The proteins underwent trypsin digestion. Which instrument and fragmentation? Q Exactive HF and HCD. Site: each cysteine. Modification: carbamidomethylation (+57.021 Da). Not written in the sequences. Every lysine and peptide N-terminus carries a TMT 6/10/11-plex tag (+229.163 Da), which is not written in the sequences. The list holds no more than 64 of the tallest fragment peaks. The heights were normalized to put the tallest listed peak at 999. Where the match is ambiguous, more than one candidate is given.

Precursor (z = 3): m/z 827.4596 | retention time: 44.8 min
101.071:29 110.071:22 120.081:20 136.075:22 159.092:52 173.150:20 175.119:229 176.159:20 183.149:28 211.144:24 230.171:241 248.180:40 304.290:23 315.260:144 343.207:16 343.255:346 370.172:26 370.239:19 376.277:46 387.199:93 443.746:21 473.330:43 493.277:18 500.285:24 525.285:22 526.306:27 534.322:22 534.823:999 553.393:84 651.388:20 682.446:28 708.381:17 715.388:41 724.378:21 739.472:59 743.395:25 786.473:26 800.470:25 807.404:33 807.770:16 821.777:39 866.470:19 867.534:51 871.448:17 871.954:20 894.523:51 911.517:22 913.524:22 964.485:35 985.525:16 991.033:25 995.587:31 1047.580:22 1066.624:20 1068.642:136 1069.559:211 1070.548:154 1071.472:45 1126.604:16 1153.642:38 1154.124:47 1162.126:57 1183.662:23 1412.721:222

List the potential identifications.
#1 LPLWQQACADPNKIPDR (99%)

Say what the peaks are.
mz,ion
101.071,immonium Q
159.092,immonium W
175.119,y1
183.149,PL-CO internal
211.144,PL internal
230.171,cleaved tag
315.260,a1
343.255,b1
370.172,y3-NH3
387.199,y3
500.285,y4
525.285,PLWQ internal
526.306,y7-NH3++
534.823,y7++
553.393,b3
682.446,PNKI internal
724.378,PLWQQA internal
739.472,b4
743.395,y11++
821.777,p-NH3+++
867.534,b5
871.448,y13++
871.954,y13++ isotope
894.523,PNKIPD internal
964.485,y14++
991.033,b13++
995.587,b6
1047.580,b14++
1066.624,b7
1068.642,y7
1069.559,y16++
1153.642,b16++
1183.662,y8
1412.721,b10